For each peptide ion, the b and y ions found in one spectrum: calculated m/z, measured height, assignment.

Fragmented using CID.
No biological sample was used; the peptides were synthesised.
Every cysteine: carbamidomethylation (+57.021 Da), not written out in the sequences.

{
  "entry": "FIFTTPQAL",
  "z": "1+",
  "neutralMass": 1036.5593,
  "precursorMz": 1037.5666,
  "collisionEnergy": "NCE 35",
  "moz": [428.250, 529.298, 610.324, 630.346, 777.414, 835.435, 906.472],
  "abundance": [100, 10, 12, 10, 24, 10, 52],
  "label": ["y4", "y5", "b5", "y6", "y7", "b7", "b8"]
}

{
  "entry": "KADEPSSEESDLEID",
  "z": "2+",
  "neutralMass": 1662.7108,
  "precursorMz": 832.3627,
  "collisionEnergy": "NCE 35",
  "moz": [247.129, 315.166, 358.167, 376.171, 444.209, 588.239, 628.294, 644.781, 691.314, 709.302, 715.326, 765.844, 820.357, 844.368, 949.400, 973.411, 1036.432, 1060.443, 1175.470, 1220.516, 1288.554, 1417.597],
  "abundance": [3, 1, 2, 2, 10, 2, 2, 8, 5, 64, 3, 100, 1, 5, 2, 8, 1, 4, 6, 8, 13, 28],
  "label": ["y2", "b3", "b7^2+", "y3", "b4", "b11^2+", "b6", "b12^2+", "y6", "b13^2+", "b7", "b14^2+", "y7", "b8", "y8", "b9", "y9", "b10", "b11", "y11", "b12", "b13"]
}

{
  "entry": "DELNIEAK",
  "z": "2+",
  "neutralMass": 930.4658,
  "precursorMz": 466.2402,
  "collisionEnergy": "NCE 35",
  "moz": [147.113, 218.150, 230.642, 245.077, 344.205, 347.193, 358.161, 408.727, 460.277, 472.204, 574.320, 585.288, 687.404, 714.330, 785.368],
  "abundance": [7, 16, 1, 58, 4, 16, 17, 20, 10, 5, 50, 13, 100, 8, 9],
  "label": ["y1", "y2", "y4^2+", "b2", "y6^2+", "y3", "b3", "y7^2+", "y4", "b4", "y5", "b5", "y6", "b6", "b7"]
}

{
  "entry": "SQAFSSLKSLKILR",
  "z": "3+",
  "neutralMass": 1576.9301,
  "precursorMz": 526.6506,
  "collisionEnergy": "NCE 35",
  "moz": [175.119, 216.098, 287.135, 288.203, 365.253, 401.287, 485.842, 529.382, 572.874, 646.408, 681.927, 729.498],
  "abundance": [2, 13, 6, 1, 2, 2, 1, 2, 15, 29, 100, 4],
  "label": ["y1", "b2", "b3", "y2", "y6^2+", "y3", "y8^2+", "y4", "y10^2+", "y11^2+", "y12^2+", "y6"]
}

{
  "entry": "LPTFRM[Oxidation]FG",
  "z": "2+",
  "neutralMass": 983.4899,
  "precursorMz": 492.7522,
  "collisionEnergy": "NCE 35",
  "moz": [211.144, 223.108, 312.192, 337.160, 370.143, 381.702, 387.684, 436.210, 455.236, 459.260, 526.244, 615.361, 673.313, 762.397, 774.360, 871.413],
  "abundance": [7, 2, 3, 2, 7, 3, 13, 100, 9, 3, 9, 6, 16, 3, 30, 10],
  "label": ["b2", "y2", "b3", "y5^2+", "y3", "b6^2+", "y6^2+", "y7^2+", "b7^2+", "b4", "y4", "b5", "y5", "b6", "y6", "y7"]
}